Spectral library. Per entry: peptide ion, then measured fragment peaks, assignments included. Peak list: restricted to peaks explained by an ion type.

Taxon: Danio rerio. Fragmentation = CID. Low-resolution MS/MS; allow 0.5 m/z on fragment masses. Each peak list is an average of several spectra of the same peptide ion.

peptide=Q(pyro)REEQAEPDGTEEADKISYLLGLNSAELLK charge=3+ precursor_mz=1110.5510
526.20	10	b4
654.40	12	b5
660.40	7	y6
725.40	29	b6
726.40	11	b6 13C
757.40	6	y7-NH3
774.40	15	y7
815.40	9	b22+++
831.60	10	y15++
854.40	100	b7
855.40	43	b7 13C
887.60	11	y8
944.60	59	y9
945.60	29	y9 13C
955.40	11	b17++
1057.80	24	y10
1058.80	15	y10 13C
1066.60	50	b9
1067.40	25	b9 13C
1132.60	17	y21++
1170.80	15	y11
1171.80	11	y11 13C
1224.60	7	b11
1238.60	12	y23++
1334.00	8	y12
1334.80	8	y12 13C
1335.60	10	b12-H2O or b24++
1353.60	10	b12
1354.60	8	b12 13C
1420.80	23	y13
1421.80	15	y13 13C
1482.60	11	b13
1553.60	10	b14
1668.60	16	b15
1669.60	13	b15 13C
P(correct): 0.99

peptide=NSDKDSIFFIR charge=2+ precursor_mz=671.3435
288.20	6	y2
428.20	4	b4-NH3
435.40	10	y3
513.40	15	y8++
543.20	11	b5-NH3
544.20	3	b5-NH3 13C
560.20	7	b5
570.80	11	y9++
582.40	30	y4
584.40	3	b10++
614.40	9	y10++
662.80	100	parent-H2O++
695.40	12	y5
760.40	6	b7
782.40	39	y6
897.60	49	y7
1025.60	11	y8
1140.60	6	y9
P(correct): 0.99

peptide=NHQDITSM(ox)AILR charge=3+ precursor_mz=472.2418
175.00	12	y1
353.60	9	y6++
398.40	6	b7++
404.20	33	y7++
455.20	28	y4-NH3
460.60	45	y8++
466.20	100	parent-H2O+++
507.60	15	b9++
564.20	13	b10++
619.20	17	y5
706.20	22	y6
807.20	7	y7
P(correct): 0.98

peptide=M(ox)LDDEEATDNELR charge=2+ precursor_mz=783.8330
288.20	34	y2
531.40	77	y4
646.40	77	y5
647.40	28	y5 13C
731.20	23	b6-H2O
747.40	87	y6
748.40	53	y6 13C
774.80	82	parent-H2O++
818.60	100	y7
819.40	46	y7 13C
921.40	17	b8
947.60	45	y8
948.40	23	y8 13C
1058.60	17	y9-H2O
1076.60	19	y9
1191.60	23	y10
1306.80	53	y11
1307.80	32	y11 13C
P(correct): 0.99

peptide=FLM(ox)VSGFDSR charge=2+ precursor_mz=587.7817
262.00	40	y2
377.20	12	y3
408.20	32	b3
409.20	12	b3 13C
457.80	49	y8++
514.40	13	y9++
524.40	27	y4
581.40	93	y5
582.40	44	y5 13C
668.40	100	y6
669.40	24	y6 13C
767.40	87	y7
768.40	29	y7 13C
914.40	55	y8
915.40	25	y8 13C
P(correct): 0.99

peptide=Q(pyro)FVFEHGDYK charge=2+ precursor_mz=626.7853
310.00	45	y2 or y5++
330.20	3	a3
358.20	5	b3
482.20	6	y4
483.20	3	y4 13C
601.20	4	y5-H2O
616.20	4	b5-H2O
617.80	8	parent-H2O++
619.20	15	y5
620.20	7	y5 13C
730.40	4	y6-H2O
743.40	3	a6
748.40	7	y6
749.40	4	y6 13C
771.40	7	b6
828.40	3	b7
895.40	6	y7
896.40	4	y7 13C
925.40	3	b8-H2O
943.40	100	b8
1106.40	4	b9
1107.40	3	b9 13C
P(correct): 0.99